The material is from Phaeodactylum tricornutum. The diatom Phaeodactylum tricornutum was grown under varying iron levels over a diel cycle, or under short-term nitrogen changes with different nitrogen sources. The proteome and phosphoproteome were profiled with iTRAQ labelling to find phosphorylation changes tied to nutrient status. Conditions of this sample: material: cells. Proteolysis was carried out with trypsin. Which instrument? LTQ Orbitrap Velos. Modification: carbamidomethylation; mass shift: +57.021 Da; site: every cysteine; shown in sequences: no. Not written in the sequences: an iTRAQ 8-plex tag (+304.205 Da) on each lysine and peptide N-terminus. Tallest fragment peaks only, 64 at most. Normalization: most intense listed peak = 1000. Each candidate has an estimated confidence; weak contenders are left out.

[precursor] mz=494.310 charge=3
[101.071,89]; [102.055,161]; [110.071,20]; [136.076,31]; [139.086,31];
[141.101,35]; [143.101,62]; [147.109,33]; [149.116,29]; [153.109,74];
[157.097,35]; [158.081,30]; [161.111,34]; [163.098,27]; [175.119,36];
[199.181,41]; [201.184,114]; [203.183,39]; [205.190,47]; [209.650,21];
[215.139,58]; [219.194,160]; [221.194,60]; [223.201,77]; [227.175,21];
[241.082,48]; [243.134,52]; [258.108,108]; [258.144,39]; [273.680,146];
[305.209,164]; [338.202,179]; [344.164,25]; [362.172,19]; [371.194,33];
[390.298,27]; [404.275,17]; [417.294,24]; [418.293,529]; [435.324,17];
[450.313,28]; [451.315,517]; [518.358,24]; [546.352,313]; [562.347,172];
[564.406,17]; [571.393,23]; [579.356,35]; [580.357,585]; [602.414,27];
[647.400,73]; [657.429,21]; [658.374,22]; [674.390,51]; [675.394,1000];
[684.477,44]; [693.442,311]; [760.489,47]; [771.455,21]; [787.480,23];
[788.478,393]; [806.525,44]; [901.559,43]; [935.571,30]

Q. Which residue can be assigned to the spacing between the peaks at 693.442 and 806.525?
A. It works out to 113.083, which fits leucine or isoleucine (L/I) (residue mass 113.084).

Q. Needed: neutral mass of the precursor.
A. 1479.908 Da, the result of (m/z minus 1.00728) times 3.

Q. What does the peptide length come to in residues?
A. Residue count: 7.

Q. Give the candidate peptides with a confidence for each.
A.
* IQELLEK, probability 99%

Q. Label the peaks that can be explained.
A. 101.071 Imm-Q, 102.055 Imm-E, 199.181 int. LL-CO, 215.139 int. EL-CO, 227.175 int. LL, 243.134 int. EL, 258.108 int. QE, 305.209 tag ion, 390.298 a1, 418.293 b1, 451.315 y1, 518.358 a2, 546.352 b2, 562.347 y2-H2O, 580.357 y2, 647.400 a3, 658.374 b3-NH3, 675.394 b3, 693.442 y3, 771.455 b4-NH3, 788.478 b4, 806.525 y4, 901.559 b5, 935.571 y5

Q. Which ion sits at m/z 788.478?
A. That's b4 at m/z 788.478, in other words the first 4 residues (IQEL), charge 1+.